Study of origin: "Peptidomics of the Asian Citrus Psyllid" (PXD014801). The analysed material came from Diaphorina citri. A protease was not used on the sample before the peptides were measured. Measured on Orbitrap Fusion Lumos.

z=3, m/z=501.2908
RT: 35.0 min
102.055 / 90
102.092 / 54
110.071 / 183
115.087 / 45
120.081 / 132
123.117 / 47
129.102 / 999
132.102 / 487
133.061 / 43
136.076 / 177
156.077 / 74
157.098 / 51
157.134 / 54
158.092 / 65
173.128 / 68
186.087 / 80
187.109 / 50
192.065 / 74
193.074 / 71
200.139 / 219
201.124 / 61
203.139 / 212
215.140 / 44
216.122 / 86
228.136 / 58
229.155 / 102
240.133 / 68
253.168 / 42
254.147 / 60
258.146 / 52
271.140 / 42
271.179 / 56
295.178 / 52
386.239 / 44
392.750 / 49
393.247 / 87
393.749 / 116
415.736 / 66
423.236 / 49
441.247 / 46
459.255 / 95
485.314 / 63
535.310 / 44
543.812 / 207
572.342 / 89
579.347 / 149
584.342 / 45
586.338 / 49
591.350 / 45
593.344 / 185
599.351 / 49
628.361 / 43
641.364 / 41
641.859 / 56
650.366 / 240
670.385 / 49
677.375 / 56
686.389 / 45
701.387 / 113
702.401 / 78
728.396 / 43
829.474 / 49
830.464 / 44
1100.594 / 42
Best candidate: AKASTLEKSLGVNAL
Est. probability: 0.99
Other possibilities: none in contention
Molecular formula: C65H116N18O22 | Monoisotopic mass: 1500.8512 Da | Matched intensity: 41% | Bond coverage: 10 of 14 | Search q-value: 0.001 | Observed mass: 1500.851 Da
Peak identities: 102.055 -> imm. E, 132.102 -> y1, 200.139 -> b2, 203.139 -> y2, 240.133 -> SLG-18 internal, 253.168 -> b3-18, 254.147 -> b3-17, 258.146 -> SLG internal, 271.140 -> GVN internal, 271.179 -> b3, 386.239 -> KSLG internal, 441.247 -> b5-18, 459.255 -> b5, 543.812 -> b11^2+, 572.342 -> b6, 584.342 -> b12-18^2+, 593.344 -> b12^2+, 641.364 -> b13-18^2+, 641.859 -> b13-17^2+, 650.366 -> b13^2+, 677.375 -> b14-17^2+, 701.387 -> b7, 829.474 -> b8